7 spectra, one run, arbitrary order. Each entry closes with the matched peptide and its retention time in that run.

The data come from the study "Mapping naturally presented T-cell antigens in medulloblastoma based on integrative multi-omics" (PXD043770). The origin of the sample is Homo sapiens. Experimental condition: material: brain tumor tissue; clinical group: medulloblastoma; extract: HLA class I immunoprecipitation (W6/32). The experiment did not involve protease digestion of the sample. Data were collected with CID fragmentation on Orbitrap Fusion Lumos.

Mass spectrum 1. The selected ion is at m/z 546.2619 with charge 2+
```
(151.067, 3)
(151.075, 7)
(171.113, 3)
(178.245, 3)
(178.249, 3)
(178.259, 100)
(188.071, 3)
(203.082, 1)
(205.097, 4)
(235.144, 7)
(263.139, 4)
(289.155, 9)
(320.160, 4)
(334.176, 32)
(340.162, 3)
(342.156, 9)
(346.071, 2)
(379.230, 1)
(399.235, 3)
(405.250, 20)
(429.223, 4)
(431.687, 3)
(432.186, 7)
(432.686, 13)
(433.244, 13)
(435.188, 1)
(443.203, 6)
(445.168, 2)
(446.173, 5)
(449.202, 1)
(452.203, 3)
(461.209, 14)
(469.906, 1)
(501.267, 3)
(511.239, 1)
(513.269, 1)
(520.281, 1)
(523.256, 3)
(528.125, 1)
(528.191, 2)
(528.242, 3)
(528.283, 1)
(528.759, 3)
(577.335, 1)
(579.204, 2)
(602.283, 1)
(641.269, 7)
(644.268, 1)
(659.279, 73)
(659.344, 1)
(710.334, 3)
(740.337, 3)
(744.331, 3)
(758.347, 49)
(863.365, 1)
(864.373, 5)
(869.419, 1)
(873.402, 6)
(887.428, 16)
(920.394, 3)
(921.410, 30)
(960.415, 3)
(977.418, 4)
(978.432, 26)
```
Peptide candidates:
- IGYVDTTHW (confidence 0.99)
Ions assigned: 205.097 is y1 +W, 342.156 is y2 +H, 443.203 is y3 +T, 659.279 is y5 +DT, 758.347 is y6 +V, 921.410 is y7 +Y, 461.209 is y7^2, 978.432 is y8 +G, 171.113 is b2 +IG, 334.176 is b3 +Y, 433.244 is b4 +V, 887.428 is b8, 641.269 is y5-18, 740.337 is y6-18, 452.203 is y7-18^2, 960.415 is y8-18, 869.419 is b8-18, 405.250 is a4, 235.144 is internal YV-28, 263.139 is internal YV, 320.160 is internal GYV, 340.162 is internal TTH, 435.188 is internal GYVD
RT: 53.7 min

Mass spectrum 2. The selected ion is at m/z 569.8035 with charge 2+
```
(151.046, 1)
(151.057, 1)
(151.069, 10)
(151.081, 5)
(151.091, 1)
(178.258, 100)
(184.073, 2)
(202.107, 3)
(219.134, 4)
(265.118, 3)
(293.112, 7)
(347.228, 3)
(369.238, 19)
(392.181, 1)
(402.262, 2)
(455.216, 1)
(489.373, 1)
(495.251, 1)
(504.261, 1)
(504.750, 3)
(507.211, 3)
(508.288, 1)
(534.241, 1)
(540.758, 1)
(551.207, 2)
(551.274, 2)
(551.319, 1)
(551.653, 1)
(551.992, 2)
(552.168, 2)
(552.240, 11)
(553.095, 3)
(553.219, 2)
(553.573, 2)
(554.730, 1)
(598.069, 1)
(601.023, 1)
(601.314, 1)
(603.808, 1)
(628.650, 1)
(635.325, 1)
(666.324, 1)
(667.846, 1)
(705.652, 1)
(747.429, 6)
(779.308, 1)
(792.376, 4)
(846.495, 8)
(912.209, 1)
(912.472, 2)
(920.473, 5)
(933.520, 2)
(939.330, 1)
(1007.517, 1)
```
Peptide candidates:
- YEVDATLKSL (confidence 0.99)
Ions assigned: 219.134 is y2 +SL, 347.228 is y3 +K, 747.429 is y7, 846.495 is y8 +V, 293.112 is b2 +YE, 392.181 is b3 +V, 507.211 is b4 +D, 792.376 is b7 +ATL, 920.473 is b8 +K, 1007.517 is b9 +S, 504.261 is b9^2, 495.251 is b9-18^2, 265.118 is a2
RT: 56.4 min

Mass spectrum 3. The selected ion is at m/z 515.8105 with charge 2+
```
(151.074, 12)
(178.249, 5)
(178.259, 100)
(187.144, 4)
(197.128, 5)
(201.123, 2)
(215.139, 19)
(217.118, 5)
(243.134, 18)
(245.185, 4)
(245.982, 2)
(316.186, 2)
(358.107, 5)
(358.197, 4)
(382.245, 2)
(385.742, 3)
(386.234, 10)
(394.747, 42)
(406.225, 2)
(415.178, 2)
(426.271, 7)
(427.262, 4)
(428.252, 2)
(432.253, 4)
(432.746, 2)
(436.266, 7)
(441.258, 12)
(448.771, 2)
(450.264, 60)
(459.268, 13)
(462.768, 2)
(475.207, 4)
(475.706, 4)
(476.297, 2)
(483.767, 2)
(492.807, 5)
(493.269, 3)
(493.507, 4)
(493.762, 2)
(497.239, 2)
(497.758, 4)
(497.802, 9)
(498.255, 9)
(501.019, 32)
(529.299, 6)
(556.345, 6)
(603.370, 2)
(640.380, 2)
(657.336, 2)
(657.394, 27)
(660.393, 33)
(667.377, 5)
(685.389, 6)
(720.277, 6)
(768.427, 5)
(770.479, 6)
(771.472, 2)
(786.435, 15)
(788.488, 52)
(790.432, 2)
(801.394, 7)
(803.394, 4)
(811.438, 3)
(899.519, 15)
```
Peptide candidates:
- LEKGKETLL (confidence 0.99)
Ions assigned: 245.185 is y2 +LL, 603.370 is y5 +KET, 660.393 is y6 +G, 788.488 is y7 +K, 394.747 is y7^2, 459.268 is y8^2 +E, 243.134 is b2 +LE, 428.252 is b4 +KG, 556.345 is b5 +K, 685.389 is b6 +E, 786.435 is b7 +T, 899.519 is b8 +L, 450.264 is b8^2, 770.479 is y7-18, 385.742 is y7-18^2, 386.234 is y7-17^2, 667.377 is b6-18, 768.427 is b7-18, 441.258 is b8-18^2, 215.139 is a2, 657.394 is a6
RT: 28.5 min

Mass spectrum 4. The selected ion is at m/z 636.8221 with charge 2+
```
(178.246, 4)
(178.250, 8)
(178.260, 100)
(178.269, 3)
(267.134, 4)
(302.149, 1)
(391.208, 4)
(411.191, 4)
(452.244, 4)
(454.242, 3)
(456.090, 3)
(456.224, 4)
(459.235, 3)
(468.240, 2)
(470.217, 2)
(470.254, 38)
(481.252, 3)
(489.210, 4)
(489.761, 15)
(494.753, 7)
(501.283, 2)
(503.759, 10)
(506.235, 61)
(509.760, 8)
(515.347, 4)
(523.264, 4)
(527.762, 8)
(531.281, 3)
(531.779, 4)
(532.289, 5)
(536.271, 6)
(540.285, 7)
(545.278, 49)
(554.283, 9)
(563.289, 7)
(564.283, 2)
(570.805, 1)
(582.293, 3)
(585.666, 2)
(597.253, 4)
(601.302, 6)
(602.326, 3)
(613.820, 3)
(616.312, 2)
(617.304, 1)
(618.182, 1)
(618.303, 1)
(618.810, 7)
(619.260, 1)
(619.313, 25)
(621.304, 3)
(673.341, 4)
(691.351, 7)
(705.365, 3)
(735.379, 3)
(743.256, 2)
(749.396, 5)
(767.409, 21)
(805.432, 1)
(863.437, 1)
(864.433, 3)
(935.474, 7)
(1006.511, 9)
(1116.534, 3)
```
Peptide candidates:
- RSFDKGPFATF (confidence 0.99)
Ions assigned: 267.134 is y2 +TF, 582.293 is y5 +PFA, 767.409 is y7 +KG, 1116.534 is y10 +SFD, 391.208 is b3 +RSF, 506.235 is b4 +D, 691.351 is b6 +KG, 935.474 is b8 +PF, 468.240 is b8^2, 1006.511 is b9 +A, 503.759 is b9^2, 554.283 is b10^2 +T, 564.283 is y5-18, 621.304 is y6-18, 749.396 is y7-18, 489.210 is b4-17, 617.304 is b5-17, 673.341 is b6-18, 459.235 is b8-18^2, 494.753 is b9-18^2, 545.278 is b10-18^2, 302.149 is internal GPF
RT: 50.7 min

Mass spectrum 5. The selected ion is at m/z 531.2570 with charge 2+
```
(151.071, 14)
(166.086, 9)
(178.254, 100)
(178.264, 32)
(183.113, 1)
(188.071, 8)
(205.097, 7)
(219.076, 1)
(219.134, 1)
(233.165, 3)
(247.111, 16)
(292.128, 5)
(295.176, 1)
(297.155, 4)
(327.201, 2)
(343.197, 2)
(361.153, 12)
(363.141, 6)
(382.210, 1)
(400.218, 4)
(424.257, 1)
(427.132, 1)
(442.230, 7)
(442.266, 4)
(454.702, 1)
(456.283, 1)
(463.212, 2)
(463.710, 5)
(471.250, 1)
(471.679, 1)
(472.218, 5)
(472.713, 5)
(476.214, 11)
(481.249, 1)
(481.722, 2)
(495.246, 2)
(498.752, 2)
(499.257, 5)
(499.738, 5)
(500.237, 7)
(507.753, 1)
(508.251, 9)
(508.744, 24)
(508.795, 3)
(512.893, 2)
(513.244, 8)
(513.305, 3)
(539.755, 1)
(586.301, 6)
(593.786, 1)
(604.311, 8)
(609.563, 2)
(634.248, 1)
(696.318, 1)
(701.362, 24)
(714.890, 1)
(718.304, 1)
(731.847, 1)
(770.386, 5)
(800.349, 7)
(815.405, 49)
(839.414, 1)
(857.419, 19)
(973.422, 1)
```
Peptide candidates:
- VM[Oxidation]NPKPSSW (confidence 0.99)
Ions assigned: 205.097 is y1 +W, 292.128 is y2 +S, 476.214 is y4 +PS, 604.311 is y5 +K, 701.362 is y6 +P, 815.405 is y7 +N, 481.722 is y8^2 +M[Oxidation], 247.111 is b2 +VM[Oxidation], 361.153 is b3 +N, 586.301 is b5 +PK, 770.386 is b7 +PS, 857.419 is b8 +S, 183.113 is b2-64, 297.155 is b3-64, 839.414 is b8-18, 499.257 is prec-64^2, 400.218 is internal KPSS
RT: 31.7 min

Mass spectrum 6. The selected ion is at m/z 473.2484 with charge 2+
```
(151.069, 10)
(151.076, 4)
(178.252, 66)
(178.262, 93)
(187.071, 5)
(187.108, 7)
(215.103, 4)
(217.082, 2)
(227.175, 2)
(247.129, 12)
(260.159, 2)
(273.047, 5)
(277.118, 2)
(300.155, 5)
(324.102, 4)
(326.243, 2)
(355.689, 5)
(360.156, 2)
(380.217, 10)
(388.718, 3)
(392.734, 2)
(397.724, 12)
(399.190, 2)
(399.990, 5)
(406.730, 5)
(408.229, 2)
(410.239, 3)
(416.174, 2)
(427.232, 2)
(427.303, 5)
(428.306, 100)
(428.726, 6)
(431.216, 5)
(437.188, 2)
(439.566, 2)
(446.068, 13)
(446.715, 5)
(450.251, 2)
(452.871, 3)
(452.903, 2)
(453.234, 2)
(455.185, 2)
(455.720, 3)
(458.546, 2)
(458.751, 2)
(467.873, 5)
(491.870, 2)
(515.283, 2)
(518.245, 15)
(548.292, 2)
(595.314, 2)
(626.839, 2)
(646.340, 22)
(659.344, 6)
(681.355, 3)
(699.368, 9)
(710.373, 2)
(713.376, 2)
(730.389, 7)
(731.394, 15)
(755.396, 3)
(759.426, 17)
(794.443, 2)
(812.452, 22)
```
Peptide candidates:
- ADIKSPSLD (confidence 0.99)
Ions assigned: 247.129 is y2 +LD, 431.216 is y4 +PS, 518.245 is y5 +S, 646.340 is y6 +K, 759.426 is y7 +I, 380.217 is y7^2, 187.071 is b2 +AD, 300.155 is b3 +I, 515.283 is b5 +KS, 699.368 is b7 +PS, 812.452 is b8 +L, 406.730 is b8^2, 428.726 is y8-18^2, 410.239 is b4-18, 595.314 is b6-17, 681.355 is b7-18, 794.443 is b8-18, 397.724 is b8-18^2
RT: 34.8 min

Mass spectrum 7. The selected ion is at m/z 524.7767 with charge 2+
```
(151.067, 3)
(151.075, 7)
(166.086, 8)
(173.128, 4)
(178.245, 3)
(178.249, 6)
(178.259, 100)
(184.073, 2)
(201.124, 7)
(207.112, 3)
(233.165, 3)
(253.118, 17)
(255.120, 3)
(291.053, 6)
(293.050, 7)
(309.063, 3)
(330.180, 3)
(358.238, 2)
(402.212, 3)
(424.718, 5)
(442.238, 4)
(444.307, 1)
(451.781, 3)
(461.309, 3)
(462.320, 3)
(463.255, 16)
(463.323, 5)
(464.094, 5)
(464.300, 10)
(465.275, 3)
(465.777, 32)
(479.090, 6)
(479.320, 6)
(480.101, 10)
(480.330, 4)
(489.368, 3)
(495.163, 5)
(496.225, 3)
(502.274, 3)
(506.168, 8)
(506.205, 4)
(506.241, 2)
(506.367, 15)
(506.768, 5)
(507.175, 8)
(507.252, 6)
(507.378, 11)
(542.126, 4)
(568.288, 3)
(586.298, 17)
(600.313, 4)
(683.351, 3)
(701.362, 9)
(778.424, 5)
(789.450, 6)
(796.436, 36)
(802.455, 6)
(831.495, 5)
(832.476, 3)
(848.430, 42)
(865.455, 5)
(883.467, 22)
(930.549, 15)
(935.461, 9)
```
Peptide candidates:
- LSFTHPISF (confidence 0.99)
Ions assigned: 166.086 is y1 +F, 253.118 is y2 +S, 463.255 is y4 +PI, 600.313 is y5 +H, 701.362 is y6 +T, 848.430 is y7 +F, 424.718 is y7^2, 935.461 is y8 +S, 201.124 is b2 +LS, 586.298 is b5 +FTH, 683.351 is b6 +P, 796.436 is b7 +I, 883.467 is b8 +S, 442.238 is b8^2, 330.180 is b3-18, 568.288 is b5-18, 778.424 is b7-18, 865.455 is b8-18, 173.128 is a2
RT: 64.9 min